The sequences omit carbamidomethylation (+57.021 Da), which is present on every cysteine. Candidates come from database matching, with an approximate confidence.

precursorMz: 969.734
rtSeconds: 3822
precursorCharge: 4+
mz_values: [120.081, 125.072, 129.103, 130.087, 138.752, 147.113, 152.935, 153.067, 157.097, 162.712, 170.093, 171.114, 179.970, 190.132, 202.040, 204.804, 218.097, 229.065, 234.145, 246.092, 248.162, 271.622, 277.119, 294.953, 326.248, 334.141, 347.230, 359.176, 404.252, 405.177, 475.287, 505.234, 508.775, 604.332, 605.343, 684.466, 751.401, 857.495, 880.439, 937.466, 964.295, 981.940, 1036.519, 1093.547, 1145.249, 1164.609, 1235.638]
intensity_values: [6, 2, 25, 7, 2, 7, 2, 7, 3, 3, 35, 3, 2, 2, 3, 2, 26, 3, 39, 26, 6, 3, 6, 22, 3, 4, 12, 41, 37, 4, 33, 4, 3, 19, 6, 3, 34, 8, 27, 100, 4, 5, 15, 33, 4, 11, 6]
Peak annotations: Imm-F = 120.081; y1-H2O = 129.103; y1-NH3 = 130.087; y1 = 147.113; GV internal = 157.097; AV internal = 171.114; y2 = 234.145; EF internal = 277.119; GEF internal = 334.141; y3 = 347.230; y4 = 404.252; FEAG internal = 405.177; y5 = 475.287; y6 = 604.332; y7 = 751.401; y8 = 880.439; y9 = 937.466; y10 = 1036.519; y11 = 1093.547; y12 = 1164.609; y13 = 1235.638
Peptide: PGHRDFIKNM(ox)ITGTSQADCAVLIVAAGVGEFEAGISK
How sure: 90%
Modifications: oxidation on M10
Elemental formula: C168H271N47O54S2
Calculated mass: 3874.9346 Da

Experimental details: The sample originates from Homo sapiens. Fragmented by HCD.